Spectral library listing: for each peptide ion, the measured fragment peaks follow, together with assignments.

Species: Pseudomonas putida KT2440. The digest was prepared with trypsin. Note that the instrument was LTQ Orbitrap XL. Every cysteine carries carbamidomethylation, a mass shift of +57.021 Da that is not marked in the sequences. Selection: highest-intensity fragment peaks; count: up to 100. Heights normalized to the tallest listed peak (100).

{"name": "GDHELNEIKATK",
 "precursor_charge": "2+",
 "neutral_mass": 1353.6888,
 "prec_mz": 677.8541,
 "ms2": [[362.202, 100], [361.198, 79], [668.847, 33, "precursor-H2O++"], [591.826, 33, "y10++"], [129.102, 30, "y1-H2O+"], [310.113, 29, "b3+"], [175.119, 29], [439.156, 27, "b4+"], [110.072, 26, "immonium H"], [319.198, 24, "y3+"], [248.160, 24, "y2+"], [916.546, 19, "y8+"], [1045.589, 17, "y9+"], [244.165, 16], [668.327, 9], [502.767, 9], [803.463, 8, "y7+"], [660.296, 5], [447.292, 5, "y4+"], [552.238, 4, "b5+"], [292.104, 4, "b3-H2O+"]]}
Posterior probability: 0.99

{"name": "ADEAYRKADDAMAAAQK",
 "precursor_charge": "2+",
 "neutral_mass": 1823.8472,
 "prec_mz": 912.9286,
 "ms2": [[819.899, 100, "y15++"], [346.207, 65, "y3+"], [904.412, 55, "precursor-NH3++"], [1550.703, 50, "b15+"], [1135.493, 49, "b10+"], [1479.670, 37, "b14+"], [903.932, 35, "precursor-H2O++"], [740.330, 34, "b14++"], [258.145, 34, "y2-NH3+"], [690.351, 33, "y7+"], [417.244, 30, "y4+"], [839.877, 29, "b16++"], [1020.470, 23, "b9+"], [805.386, 22, "y8+"], [275.171, 21, "y2+"], [775.848, 19, "b15++"], [257.159, 18, "y2-H2O+"], [1480.655, 18], [1408.598, 16, "b13+"], [488.280, 9, "y5+"], [129.102, 8, "y1-H2O+"], [784.353, 8], [1551.671, 8]]}
Posterior probability: 0.99